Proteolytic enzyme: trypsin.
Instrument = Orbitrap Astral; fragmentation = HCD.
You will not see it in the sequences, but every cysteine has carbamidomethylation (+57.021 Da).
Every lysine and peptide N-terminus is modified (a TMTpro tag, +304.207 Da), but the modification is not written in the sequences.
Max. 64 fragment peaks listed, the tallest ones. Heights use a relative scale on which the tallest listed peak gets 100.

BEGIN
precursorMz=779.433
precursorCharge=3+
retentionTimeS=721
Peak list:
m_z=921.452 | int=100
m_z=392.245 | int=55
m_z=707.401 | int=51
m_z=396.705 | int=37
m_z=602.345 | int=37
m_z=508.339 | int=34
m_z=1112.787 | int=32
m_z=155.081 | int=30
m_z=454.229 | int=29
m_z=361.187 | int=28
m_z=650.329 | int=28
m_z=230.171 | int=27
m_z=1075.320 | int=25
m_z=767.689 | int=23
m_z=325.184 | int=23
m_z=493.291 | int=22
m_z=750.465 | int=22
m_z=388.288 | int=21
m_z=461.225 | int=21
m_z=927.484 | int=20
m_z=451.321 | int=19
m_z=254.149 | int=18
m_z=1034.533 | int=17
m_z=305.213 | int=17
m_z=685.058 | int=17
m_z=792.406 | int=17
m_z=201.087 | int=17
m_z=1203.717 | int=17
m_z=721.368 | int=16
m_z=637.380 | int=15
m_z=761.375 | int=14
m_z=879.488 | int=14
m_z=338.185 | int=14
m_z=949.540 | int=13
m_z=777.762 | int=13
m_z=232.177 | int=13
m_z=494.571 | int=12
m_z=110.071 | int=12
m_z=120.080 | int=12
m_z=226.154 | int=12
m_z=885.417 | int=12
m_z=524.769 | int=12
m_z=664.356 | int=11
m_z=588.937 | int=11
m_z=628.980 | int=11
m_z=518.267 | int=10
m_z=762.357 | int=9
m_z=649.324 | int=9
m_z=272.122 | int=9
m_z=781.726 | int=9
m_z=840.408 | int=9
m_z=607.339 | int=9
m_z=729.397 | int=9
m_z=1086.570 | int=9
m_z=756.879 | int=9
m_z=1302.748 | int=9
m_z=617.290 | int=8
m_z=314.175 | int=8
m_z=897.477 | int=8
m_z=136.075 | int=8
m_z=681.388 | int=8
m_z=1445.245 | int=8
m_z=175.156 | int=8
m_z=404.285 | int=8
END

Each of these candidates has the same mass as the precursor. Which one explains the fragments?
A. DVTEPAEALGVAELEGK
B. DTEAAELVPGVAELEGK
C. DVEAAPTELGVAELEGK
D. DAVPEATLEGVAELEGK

B
Totals of matched b and y ions: 4 for A, 11 for B, 4 for C and 4 for D.

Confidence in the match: very high
Peak labels: 254.15 int. VPG, 272.12 int. EAA, 305.21 cleaved tag, 325.18 int. PGVA, 392.25 a1, 451.32 y1, 454.23 int. PGVAE, 493.29 a2, 508.34 y2, 602.35 y9 2+, 637.38 y3, 650.33 b3, 721.37 b4, 750.47 y4, 792.41 b5, 921.45 b6, 1034.53 b7, 1302.75 y10